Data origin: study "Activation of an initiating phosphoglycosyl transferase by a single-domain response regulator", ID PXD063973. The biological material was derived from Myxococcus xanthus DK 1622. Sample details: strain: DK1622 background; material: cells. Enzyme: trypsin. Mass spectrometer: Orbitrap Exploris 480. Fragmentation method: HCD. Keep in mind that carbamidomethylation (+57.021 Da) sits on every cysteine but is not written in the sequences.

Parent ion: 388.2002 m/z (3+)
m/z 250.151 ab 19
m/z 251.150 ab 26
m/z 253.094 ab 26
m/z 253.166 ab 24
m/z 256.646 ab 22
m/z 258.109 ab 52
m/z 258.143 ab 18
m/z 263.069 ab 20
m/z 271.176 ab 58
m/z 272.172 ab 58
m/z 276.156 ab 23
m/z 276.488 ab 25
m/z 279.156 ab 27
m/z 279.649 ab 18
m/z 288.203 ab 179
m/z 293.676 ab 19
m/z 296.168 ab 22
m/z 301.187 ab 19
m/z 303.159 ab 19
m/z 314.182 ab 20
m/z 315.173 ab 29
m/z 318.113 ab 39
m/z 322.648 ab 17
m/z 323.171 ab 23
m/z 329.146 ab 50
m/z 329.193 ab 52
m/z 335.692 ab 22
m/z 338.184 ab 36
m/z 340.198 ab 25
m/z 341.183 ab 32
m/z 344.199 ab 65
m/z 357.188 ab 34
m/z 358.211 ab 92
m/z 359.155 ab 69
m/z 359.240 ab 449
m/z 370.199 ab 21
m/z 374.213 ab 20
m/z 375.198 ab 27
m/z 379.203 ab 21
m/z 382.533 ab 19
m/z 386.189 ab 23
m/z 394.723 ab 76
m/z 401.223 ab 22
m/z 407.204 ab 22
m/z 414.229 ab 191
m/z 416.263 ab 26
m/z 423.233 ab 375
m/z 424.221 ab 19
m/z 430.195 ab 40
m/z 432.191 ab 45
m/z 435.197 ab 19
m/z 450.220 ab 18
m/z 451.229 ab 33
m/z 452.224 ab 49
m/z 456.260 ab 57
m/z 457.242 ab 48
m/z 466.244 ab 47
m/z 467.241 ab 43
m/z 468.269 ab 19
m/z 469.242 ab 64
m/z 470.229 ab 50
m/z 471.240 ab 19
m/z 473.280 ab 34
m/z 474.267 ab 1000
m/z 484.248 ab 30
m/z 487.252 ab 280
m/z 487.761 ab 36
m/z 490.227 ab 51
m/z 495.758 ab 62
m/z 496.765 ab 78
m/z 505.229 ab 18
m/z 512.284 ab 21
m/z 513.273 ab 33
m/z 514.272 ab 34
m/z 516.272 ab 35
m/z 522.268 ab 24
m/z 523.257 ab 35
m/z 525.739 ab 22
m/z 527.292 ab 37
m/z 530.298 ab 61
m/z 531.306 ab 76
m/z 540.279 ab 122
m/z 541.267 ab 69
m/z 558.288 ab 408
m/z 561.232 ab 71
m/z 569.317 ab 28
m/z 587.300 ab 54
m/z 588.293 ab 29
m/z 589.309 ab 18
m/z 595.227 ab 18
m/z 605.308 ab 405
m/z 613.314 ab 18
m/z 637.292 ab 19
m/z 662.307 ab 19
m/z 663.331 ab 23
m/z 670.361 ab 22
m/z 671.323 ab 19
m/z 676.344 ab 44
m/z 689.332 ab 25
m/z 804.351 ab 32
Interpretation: KTQEAMN(deam)AIR
Estimated confidence: 99%
Runners-up: none
PTMs: deamidation on N7 | Calculated monoisotopic mass: 1161.5812 Da | Precursor mass error: -2.1 ppm | Matched intensity: 57% | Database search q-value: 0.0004 | Source protein: PspA/IM30 family protein (MXAN_5703, Q1D0I2) | Species: Myxococcus xanthus | Observed mass: 1161.579 Da | Order taken from the database: K1-Q3, I9-R10
Fragment matches: y2 288.203; y3 359.240; y4 474.267; y5 605.308; y5^2+ 303.159; y6 676.344; b3 358.211; b4 487.252; b5 558.288; b5^2+ 279.649; b6 689.332; b7 804.351; y2-NH3 271.176; y4-H2O 456.260; y4-NH3 457.242; b3-H2O 340.198; b3-NH3 341.183; b4-H2O 469.242; b4-NH3 470.229; b5-H2O 540.279; b5-NH3 541.267; b6-H2O 671.323; QE internal 258.109; AMN(deam) internal 318.113; QEA internal 329.146; TQE internal 359.155; TQEA internal 430.195